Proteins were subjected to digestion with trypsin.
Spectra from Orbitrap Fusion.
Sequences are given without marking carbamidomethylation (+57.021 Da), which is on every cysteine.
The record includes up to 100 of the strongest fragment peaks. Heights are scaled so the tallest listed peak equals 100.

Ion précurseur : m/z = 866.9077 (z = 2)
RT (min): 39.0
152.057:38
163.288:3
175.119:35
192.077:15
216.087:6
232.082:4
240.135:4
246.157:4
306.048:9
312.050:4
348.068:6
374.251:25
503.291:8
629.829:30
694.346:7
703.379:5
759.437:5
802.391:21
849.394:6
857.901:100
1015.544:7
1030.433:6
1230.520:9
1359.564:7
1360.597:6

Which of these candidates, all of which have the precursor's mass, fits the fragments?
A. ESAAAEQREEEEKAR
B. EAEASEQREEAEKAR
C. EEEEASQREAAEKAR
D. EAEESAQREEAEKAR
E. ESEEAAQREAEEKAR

E
The counts of b and y ions that match are 7 for A, 9 for B, 7 for C, 9 for D and 11 for E.

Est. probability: 99%
Peak assignments: 175.12: y1; 246.16: y2; 374.25: y3; 503.29: y4; 703.38: y6; 629.83: y11++; 694.35: y12++; 802.39: y14++; 1030.43: b9; 1230.52: b11; 1359.56: b12; 857.90: precursor-H2O++